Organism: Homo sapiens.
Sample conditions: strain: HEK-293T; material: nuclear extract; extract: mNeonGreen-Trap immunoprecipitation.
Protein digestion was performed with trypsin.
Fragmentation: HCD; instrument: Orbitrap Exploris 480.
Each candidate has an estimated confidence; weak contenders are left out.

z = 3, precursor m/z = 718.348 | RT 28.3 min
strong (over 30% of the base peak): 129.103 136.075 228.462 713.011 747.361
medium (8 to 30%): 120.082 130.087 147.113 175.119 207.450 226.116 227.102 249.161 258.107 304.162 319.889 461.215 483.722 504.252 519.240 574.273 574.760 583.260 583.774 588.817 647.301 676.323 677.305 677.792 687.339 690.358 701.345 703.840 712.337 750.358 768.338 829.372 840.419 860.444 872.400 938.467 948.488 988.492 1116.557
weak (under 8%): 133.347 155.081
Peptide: QEATRQDHAQQLATAAEER
Chance of being right: 0.99
Modifications: none
Chemical formula: C86H141N31O34
Backbone bonds with an ion: 10 of 18
Protein: Nuclear mitotic apparatus protein 1 (NUMA1, Q14980)
Position in protein: 574-592
Protein's organism: Homo sapiens
Measured neutral mass: 2152.022 Da
Ions assigned:
y7 747.361
y8 860.444
y6 676.323
prec-H2O+++ 712.337
y1 175.119
b8++ 483.722
y9 988.492
y2 304.162
y10 1116.557
b11++ 647.301
b10-H2O++ 574.273
b7 829.372
b9++ 519.240
b12++ 703.840
b10++ 583.260
b10-NH3++ 574.760
b2 258.107